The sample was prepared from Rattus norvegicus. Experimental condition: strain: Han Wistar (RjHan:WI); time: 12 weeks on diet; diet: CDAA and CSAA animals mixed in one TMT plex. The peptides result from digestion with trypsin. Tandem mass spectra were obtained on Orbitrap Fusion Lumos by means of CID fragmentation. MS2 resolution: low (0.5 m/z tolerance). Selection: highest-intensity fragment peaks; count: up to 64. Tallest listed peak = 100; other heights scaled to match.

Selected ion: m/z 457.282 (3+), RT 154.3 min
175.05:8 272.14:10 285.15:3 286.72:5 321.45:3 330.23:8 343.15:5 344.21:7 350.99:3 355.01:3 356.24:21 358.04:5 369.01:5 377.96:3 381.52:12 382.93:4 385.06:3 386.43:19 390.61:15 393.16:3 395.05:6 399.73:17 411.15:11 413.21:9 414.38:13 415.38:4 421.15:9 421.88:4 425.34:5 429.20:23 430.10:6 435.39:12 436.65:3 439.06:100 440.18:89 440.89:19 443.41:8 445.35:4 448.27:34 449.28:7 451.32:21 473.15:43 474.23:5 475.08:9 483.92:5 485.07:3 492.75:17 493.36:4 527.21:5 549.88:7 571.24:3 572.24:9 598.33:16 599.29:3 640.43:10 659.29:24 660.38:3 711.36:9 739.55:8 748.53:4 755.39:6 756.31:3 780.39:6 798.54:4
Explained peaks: y1+ +R = 175.05, y2+ +P = 272.14, y4+ +SN = 473.15, y5+ +V = 572.24, y5++ = 286.72, y6+ +S = 659.29, y6++ = 330.23, y8++ +LI = 443.41, b2+ +[TMT6plex]-AL = 414.38, b5+ +ALI = 711.36, b5++ = 356.24, b6+ +S = 798.54, b6++ = 399.73, b8++ +VS = 492.75, b9++ +N = 549.88, b4+ or b10++ = 598.33, precursor-H2O+++ = 451.32, b2+ M+1 = 415.38, y4+ M+1 = 474.23, y6+ M+1 = 660.38
Candidate: [TMT6plex]-ALALISVSNPR, probability 0.99
Modifications: a TMT 6/10/11-plex tag on the N-terminus
Theoretical neutral mass: 1368.8292 Da
Explained intensity: 33%
Bond coverage: 8 of 10
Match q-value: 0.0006
Protein's organism: Rattus norvegicus
Observed mass: 1368.824 Da